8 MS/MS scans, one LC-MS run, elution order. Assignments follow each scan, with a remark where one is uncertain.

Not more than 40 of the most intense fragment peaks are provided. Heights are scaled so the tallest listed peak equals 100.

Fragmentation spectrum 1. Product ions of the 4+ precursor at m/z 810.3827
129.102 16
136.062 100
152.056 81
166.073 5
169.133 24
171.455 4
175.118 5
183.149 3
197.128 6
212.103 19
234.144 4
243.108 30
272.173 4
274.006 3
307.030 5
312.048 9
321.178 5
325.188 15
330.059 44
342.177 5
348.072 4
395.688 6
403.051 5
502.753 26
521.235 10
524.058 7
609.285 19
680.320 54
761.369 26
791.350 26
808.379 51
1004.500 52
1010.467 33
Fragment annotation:
ion	m/z
y2	234.14
y3	321.18
y6	609.29
y7	680.32
y8	808.38
y10	1004.50
y10^2	502.75
b3	243.11
b4	342.18
b19^2	1010.47
y1-18	129.10
y8-17	791.35
y8-18^2	395.69
internal PV-28	169.13
internal PV	197.13
internal PVQ	325.19
Proposed peptides:
1) GGQVSLTVHGTQQVHS(ph)PPEQSPVQANSSSSK [0.55]
2) GGQVS(ph)LTVHGTQQVHSPPEQSPVQANSSSSK [0.10]
3) GGQVSLT(ph)VHGTQQVHSPPEQSPVQANSSSSK [0.05]
4) GGQVSLTVHGTQQVHSPPEQS(ph)PVQANSSSSK [0.05]
5) other [0.25]
Precursor neutral mass: 3237.502 Da

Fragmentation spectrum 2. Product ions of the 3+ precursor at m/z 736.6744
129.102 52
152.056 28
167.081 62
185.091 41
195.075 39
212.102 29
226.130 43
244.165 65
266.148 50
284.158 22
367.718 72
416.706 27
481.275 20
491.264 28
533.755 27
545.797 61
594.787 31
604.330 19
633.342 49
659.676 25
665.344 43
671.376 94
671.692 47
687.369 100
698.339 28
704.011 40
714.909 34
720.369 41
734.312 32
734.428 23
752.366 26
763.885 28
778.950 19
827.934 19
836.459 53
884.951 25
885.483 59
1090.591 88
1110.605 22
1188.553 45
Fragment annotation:
ion	m/z
y2	244.17
y7^2	416.71
b2	212.10
y1-18	129.10
y5-98	481.28
y7-98	734.43
y7-98^2	367.72
y13-98^2	720.37
y14-98^2	763.89
y15-98^2	827.93
b2-17	195.08
prec-98^3	704.01
Proposed peptides:
1) NPEDKSPQLSLS(ph)PRPAS(ph)PK [0.80]
2) NPEDKSPQLS(ph)LSPRPAS(ph)PK [0.10]
Precursor neutral mass: 2207.001 Da

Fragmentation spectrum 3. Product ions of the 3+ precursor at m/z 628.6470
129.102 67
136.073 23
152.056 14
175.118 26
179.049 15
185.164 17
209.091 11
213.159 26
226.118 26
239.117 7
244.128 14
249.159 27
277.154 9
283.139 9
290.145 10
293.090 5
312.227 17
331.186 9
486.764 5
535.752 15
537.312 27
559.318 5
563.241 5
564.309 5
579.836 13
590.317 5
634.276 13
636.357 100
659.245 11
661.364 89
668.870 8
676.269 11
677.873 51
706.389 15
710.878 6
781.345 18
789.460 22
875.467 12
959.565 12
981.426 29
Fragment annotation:
ion	m/z
y1	175.12
y4	564.31
y5	661.36
y5^2	331.19
y6	789.46
y8	959.57
y10^2	559.32
y12^2	636.36
b2	244.13
y13-98^2	677.87
b2-18	226.12
Proposed peptides:
1) DKSTT(ph)PGGTGIKPFLER [0.90]
2) DKS(ph)TTPGGTGIKPFLER [0.10]
Chemical formula: C79H131N22O29P; Precursor neutral mass: 1882.919 Da; Order not shown by the fragments: D1-K2, S3-T5, P6-G7, G8-T9, G10-I11, F14-E16

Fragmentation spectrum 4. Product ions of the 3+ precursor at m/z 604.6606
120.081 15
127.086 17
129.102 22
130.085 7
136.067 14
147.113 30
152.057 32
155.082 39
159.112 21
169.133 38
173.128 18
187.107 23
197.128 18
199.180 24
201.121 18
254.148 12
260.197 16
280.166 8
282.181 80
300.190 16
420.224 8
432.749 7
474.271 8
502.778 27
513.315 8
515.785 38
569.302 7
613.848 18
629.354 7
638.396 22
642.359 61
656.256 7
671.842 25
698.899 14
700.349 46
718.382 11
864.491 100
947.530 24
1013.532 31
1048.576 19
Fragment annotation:
ion	m/z
y1	147.11
y2	260.20
y5	638.40
y7	864.49
y7^2	432.75
y11^2	671.84
y12^2	700.35
b2	187.11
b3	300.19
y1-18	129.10
y1-17	130.09
y8-98	947.53
y8-98^2	474.27
y9-98	1048.58
b3-18	282.18
a2	159.11
internal GP-28	127.09
internal GP	155.08
internal PV-28	169.13
internal SL-28	173.13
internal PV	197.13
internal SL	201.12
internal GPV	254.15
internal PEHQLL	718.38
Proposed peptides:
1) VSLLGPVTT(ph)PEHQLLK [0.98]
Chemical formula: C79H135N20O26P; Precursor neutral mass: 1810.960 Da; Order not shown by the fragments: V1-S2, P6-T9, P10-E11, H12-L14

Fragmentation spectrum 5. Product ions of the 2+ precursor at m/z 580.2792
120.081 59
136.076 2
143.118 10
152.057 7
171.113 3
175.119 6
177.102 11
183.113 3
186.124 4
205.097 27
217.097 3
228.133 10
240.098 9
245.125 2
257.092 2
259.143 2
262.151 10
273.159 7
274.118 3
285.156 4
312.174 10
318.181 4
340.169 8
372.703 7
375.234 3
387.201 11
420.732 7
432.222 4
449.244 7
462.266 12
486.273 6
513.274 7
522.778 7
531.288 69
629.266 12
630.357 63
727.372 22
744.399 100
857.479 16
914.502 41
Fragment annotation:
ion	m/z
y1	175.12
y2	262.15
y3	375.23
y4	462.27
y5	629.27
b2	205.10
b3	318.18
b4	432.22
b5	531.29
y2-17	245.13
y6-98	630.36
y7-98	744.40
y7-98^2	372.70
y8-98	857.48
y9-98	914.50
a2	177.10
internal GL-28	143.12
internal GL	171.11
internal LN	228.13
internal GLN	285.16
Imm-F	120.08
Proposed peptides:
1) FGLNVS(ph)SISR [0.98]
Chemical formula: C47H79N14O18P; Precursor neutral mass: 1158.544 Da; Order not shown by the fragments: F1-G2

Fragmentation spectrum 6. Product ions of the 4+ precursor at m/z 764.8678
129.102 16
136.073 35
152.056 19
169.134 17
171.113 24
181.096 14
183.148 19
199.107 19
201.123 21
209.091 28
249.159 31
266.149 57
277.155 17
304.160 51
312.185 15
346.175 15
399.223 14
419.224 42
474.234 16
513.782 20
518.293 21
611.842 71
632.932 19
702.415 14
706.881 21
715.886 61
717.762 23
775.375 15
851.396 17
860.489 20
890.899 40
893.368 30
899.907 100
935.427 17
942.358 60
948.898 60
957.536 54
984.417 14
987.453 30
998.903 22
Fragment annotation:
ion	m/z
y4	518.29
y6	775.38
y16^2	948.90
y16^3	632.93
y17^2	984.42
b2	277.16
y1-18	129.10
y16-98^2	899.91
y17-98^2	935.43
b3-18	346.18
a2	249.16
internal LGID	399.22
Imm-Y	136.07
Proposed peptides:
1) LYSLLGIDLTAPSNNSSPRDS(ph)PC(cam)KENK [0.35]
2) LYSLLGIDLTAPSNNSS(ph)PRDSPC(cam)KENK [0.30]
3) LYSLLGIDLTAPSNNS(ph)SPRDSPC(cam)KENK [0.15]
4) LYSLLGIDLTAPS(ph)NNSSPRDSPC(cam)KENK [0.10]
Precursor neutral mass: 3055.442 Da

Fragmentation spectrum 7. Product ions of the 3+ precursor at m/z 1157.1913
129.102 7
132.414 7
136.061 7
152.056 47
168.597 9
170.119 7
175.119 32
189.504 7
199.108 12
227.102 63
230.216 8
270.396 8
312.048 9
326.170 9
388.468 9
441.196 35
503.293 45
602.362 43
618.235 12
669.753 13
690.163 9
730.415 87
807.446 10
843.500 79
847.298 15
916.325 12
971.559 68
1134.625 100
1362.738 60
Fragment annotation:
ion	m/z
y1	175.12
y4	503.29
y5	602.36
y6	730.42
y7	843.50
y8	971.56
y9	1134.63
y11	1362.74
b6	618.24
b9	847.30
b10-98	916.33
internal TP	199.11
internal PE	227.10
internal PEV	326.17
internal PEVD	441.20
Proposed peptides:
1) KGSDDDGGDS(ph)PVQDIDTPEVDLYQLQVNTLR [0.80]
2) KGSDDDGGDSPVQDIDT(ph)PEVDLYQLQVNTLR [0.05]
Precursor neutral mass: 3468.552 Da

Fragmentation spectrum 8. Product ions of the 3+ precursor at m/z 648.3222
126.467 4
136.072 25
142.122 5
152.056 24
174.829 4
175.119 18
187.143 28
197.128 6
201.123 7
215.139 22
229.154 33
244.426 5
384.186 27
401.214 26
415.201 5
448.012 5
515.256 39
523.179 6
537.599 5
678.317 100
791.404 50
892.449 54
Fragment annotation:
ion	m/z
y1	175.12
y3	401.21
y4	515.26
y5	678.32
y6	791.40
y7	892.45
b2	215.14
y3-17	384.19
b2-18	197.13
a2	187.14
internal IS	201.12
Proposed peptides:
1) ITISS(ph)LQDLTLYNPER [0.50]
2) ITIS(ph)SLQDLTLYNPER [0.40]
3) other [0.10]
Precursor neutral mass: 1941.945 Da

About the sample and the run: The sample was taken from Homo sapiens. Sample conditions: material: cancer cell line. Cleaved with trypsin. Acquired on Q Exactive Plus.